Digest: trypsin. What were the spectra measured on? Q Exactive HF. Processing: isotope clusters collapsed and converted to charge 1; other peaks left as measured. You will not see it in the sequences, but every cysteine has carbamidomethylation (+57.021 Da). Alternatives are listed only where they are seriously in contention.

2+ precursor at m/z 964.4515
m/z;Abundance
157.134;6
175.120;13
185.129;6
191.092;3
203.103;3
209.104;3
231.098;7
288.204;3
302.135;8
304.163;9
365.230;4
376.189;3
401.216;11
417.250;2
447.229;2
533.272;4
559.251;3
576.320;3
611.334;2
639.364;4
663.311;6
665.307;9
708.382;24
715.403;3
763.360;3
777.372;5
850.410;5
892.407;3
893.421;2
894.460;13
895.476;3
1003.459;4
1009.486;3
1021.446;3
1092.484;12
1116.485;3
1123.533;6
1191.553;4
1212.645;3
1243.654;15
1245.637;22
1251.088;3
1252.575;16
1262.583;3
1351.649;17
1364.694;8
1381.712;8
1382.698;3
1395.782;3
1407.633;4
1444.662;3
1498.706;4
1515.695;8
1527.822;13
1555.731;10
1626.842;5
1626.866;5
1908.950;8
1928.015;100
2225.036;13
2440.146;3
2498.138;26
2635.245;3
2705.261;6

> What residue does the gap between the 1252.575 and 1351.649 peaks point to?
The distance between the peaks is 99.074, which fits the residue mass of valine (V), 99.068.

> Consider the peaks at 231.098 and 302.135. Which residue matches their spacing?
Delta = 71.037; match: alanine (A) (residue mass 71.037).

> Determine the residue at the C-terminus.
The residue is arginine (R).

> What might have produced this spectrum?
#1 TEAAGFVENDWPGHELR, probability 99%

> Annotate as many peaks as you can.
  175.120 y1
  203.103 a2
  231.098 b2
  288.204 y2
  302.135 b3
  376.189 internal-FVE
  417.250 y3
  559.251 b6-18
  611.334 y5
  708.382 y6
  894.460 y7
  1009.486 y8
  1123.533 y9
  1252.575 y10
  1351.649 y11
  1498.706 y12
  1555.731 y13

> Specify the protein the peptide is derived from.
MOSC domain protein (SRIMR7_18860, A0ABY3Z1M2), residues 185 to 201.

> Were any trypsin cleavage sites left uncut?
Zero missed sites.

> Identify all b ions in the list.
b2 and b3.

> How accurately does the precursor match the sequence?
Error in ppm: +1.2 (calculated m/z 964.4503).